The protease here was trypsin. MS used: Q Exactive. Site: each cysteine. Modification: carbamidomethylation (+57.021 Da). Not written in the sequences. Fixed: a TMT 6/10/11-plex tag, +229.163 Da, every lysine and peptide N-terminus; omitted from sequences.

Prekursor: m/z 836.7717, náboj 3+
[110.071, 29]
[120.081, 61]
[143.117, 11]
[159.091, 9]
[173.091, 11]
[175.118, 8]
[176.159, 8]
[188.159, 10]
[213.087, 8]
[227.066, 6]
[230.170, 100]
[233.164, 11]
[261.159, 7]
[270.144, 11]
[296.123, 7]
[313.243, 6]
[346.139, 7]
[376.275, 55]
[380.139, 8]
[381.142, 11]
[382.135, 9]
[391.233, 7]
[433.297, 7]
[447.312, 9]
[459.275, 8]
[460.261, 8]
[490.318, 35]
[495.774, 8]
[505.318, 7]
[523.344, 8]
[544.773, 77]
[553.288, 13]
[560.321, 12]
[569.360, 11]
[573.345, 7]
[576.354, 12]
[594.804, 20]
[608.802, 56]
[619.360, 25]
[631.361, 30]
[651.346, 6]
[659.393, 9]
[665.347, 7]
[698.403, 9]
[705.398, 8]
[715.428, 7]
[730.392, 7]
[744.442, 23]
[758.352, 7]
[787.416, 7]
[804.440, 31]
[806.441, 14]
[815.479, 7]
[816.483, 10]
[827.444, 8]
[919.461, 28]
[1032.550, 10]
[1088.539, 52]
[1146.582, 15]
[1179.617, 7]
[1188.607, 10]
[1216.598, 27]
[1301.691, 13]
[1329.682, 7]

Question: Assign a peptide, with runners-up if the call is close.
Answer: RTVEEEDQIFLDGQENK - firm

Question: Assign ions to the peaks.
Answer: 120.081: imm F; 230.170: tag ion; 233.164: internal IF-CO; 261.159: internal IF; 376.275: y1; 490.318: y2; 544.773: b7++; 569.360: b3-NH3; 608.802: b8++; 619.360: y3; 665.347: b9++; 698.403: b4-NH3; 715.428: b4; 730.392: y4-NH3; 787.416: y5-NH3; 804.440: y5; 827.444: b5-NH3; 919.461: y6; 1032.550: y7; 1088.539: b7; 1179.617: y8; 1188.607: a8; 1216.598: b8; 1301.691: a9; 1329.682: b9

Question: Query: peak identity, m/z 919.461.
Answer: At m/z 919.461 the ion is y6, which denotes the last 6 residues (DGQENK), charge 1+.

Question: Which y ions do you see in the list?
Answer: y1, y2, y3, y5, y6, y7 and y8.

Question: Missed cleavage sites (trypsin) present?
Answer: 1: after R1.

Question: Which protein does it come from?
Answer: Nuclear envelope pore membrane protein POM 121 (POM121, Q96HA1), residues 323 to 339; the same sequence is also encoded elsewhere (other genes: 2).